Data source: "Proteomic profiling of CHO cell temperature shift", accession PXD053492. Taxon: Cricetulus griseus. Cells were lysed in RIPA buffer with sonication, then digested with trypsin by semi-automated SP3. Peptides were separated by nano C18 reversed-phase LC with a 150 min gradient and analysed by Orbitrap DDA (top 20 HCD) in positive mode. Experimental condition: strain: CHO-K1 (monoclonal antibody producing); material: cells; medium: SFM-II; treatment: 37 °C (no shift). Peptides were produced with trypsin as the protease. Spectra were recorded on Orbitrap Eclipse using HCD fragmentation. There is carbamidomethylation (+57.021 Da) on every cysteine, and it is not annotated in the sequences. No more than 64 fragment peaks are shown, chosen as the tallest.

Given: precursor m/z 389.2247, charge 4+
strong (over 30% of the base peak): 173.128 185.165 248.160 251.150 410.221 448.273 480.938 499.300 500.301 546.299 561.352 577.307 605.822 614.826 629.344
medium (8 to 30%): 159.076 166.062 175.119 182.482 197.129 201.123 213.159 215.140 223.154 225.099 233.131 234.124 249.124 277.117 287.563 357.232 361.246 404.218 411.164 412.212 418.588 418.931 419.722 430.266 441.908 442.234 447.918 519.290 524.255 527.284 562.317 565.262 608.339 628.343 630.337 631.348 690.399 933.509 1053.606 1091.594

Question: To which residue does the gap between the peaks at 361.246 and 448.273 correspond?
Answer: Gap: 87.027 | Match: serine (S) | Residue mass: 87.032

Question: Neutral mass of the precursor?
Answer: Result 1552.870 Da; calc: (m/z − 1.00728) × 4.

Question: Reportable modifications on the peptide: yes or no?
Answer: Nope.

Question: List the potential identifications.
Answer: IVLHSADKELSLTK (99%)

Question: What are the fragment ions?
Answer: 159.076 int. SA, 173.128 int. LS-CO, 185.165 a2, 197.129 int. LT-H2O, 201.123 int. LS, 213.159 b2, 215.140 int. LT, 223.154 b4-H2O^2, 225.099 int. HS, 248.160 y2, 251.150 int. LH, 361.246 y3, 410.221 y11^3, 430.266 y4-H2O, 447.918 y12^3, 448.273 y4, 480.938 y13^3, 546.299 y10^2, 561.352 y5, 605.822 y11-H2O^2, 614.826 y11^2, 690.399 y6, 933.509 y8, 1091.594 y10

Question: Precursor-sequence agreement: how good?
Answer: Expected m/z 389.2279; deviation -8.2 ppm.